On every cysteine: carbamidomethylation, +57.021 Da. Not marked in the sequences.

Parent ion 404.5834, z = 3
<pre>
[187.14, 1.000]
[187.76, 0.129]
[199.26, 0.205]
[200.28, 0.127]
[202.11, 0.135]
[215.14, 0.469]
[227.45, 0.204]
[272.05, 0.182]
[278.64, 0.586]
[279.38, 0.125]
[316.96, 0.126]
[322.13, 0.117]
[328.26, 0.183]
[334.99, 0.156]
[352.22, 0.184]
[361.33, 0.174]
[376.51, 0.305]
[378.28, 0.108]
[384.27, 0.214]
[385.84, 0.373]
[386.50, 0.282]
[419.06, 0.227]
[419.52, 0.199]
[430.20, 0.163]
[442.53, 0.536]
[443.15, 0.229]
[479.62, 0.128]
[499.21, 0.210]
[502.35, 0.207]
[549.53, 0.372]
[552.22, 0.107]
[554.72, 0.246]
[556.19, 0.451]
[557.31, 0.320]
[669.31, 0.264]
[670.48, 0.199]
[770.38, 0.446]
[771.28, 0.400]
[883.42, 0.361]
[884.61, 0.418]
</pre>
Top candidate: LTLLTLHFPR via the M+1 peak - high
Formula: C58H95N15O13
Theoretical neutral mass: 1209.7234 Da
Backbone bonds with an ion: 8 of 9
Measured neutral mass: 1210.728 Da (M+1 peak)
Fragment annotation: a2 (187.14), y4 2+ (278.64), y7 2+ (442.53), b2 (215.14), y4 (556.19), y6 (770.38), y6 2+ (385.84), y9 2+ (549.53), y7 (883.42), y5 (669.31), y3 (419.06), y8 2+ (499.21), b6 2+ or b3 (328.26), y2 (272.05), y5 2+ (334.99)

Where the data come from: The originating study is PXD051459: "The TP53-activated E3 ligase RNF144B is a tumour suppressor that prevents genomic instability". The material is from Mus musculus. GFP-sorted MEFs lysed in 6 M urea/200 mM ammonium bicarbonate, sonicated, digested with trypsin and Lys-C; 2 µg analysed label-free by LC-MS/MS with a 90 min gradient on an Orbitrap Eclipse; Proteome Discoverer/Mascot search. Recorded for this sample: material: oncogene-expressing (E1A, HRas G12V) mouse embryonic fibroblasts; genotype: control shRNA (Renilla); medium: DMEM with 10% FBS. Protein cleavage by trypsin. Recorded with HCD fragmentation (instrument: Orbitrap Eclipse). Expect fragment mass errors of up to 0.5 m/z.